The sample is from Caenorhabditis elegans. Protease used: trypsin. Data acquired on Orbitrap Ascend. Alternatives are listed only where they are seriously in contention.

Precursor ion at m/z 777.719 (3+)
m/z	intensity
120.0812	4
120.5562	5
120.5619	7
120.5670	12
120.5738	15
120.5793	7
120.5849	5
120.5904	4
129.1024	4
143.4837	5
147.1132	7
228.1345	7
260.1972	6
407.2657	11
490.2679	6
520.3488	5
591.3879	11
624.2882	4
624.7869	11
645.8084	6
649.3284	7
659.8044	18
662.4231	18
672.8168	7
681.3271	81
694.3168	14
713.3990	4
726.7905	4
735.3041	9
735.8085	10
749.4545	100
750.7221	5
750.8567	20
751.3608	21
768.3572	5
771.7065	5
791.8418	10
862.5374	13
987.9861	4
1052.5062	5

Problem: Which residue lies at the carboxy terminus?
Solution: K, lysine.

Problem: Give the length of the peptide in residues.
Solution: A total of 20 residues.

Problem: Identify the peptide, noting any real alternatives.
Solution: INENM(ox)TKEDRAC(triox)ISAALFIK
Probability: 90%

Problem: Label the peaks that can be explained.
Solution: 120.08 is immonium F, 129.10 is y1-18, 147.11 is y1, 228.13 is b2, 260.20 is y2, 407.27 is y3, 520.35 is y4, 591.39 is y5, 624.29 is b10^2, 659.80 is b11^2, 662.42 is y6, 726.79 is b12-17^2, 735.30 is b12^2, 735.81 is b12^2 M+1, 749.45 is y7, 771.71 is precursor-18^3, 791.84 is b13^2, 862.54 is y8, 987.99 is y17^2, 1052.51 is y18^2

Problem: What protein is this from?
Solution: Condensin complex subunit capg-1 (capg-1, G5EFJ4), residues 64 to 83.

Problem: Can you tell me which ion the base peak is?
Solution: m/z 749.4545, ion y7, the last 7 residues (SAALFIK), charge 1+.